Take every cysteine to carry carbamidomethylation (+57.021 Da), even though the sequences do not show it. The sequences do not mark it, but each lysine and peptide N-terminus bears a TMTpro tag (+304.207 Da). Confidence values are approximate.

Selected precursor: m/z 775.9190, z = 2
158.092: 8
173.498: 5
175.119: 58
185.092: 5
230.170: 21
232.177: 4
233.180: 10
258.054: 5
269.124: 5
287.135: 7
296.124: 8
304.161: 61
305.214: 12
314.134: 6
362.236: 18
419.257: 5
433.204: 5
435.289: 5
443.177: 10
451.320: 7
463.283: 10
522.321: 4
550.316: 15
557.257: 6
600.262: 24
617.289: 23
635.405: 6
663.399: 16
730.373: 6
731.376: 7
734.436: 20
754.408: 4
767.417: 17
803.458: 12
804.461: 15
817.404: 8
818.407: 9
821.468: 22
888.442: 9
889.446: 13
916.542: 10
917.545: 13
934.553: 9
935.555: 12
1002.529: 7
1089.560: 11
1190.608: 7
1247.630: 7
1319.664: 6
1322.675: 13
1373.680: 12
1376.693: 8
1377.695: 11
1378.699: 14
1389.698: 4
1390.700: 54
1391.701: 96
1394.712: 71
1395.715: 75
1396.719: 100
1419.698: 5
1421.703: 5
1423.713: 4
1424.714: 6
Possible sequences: {"GTSLASLPSEER": "very strong, 99%"}
Modified residues: only the fixed ones; Molecular formula: C59[13C]7H112N16[15N]2O24; Matched intensity: 37%; Species: Rattus norvegicus; Order taken from the database: P8-S9
Peak labels: y1-NH3 (158.092) | y1 (175.119) | y2-NH3 (287.135) | PSE-H2O internal (296.124) | y2 (304.161) | tag ion (305.214) | PSE internal (314.134) | b1 (362.236) | y3 (433.204) | a2 (435.289) | PSEE internal (443.177) | b2 (463.283) | a3 (522.321) | b3 (550.316) | y5-NH3 (600.262) | y5 (617.289) | a4 (635.405) | b4 (663.399) | y6 (730.373) | b5 (734.436) | b6-H2O (803.458) | y7 (817.404) | b6 (821.468) | y8 (888.442) | b7-H2O (916.542) | b7 (934.553)

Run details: Organism: Rattus norvegicus. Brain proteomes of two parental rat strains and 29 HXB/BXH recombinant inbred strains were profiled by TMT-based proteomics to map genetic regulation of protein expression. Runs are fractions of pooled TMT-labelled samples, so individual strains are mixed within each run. Enzyme used for proteolysis: trypsin. MS instrument: Orbitrap Fusion | fragmentation: HCD.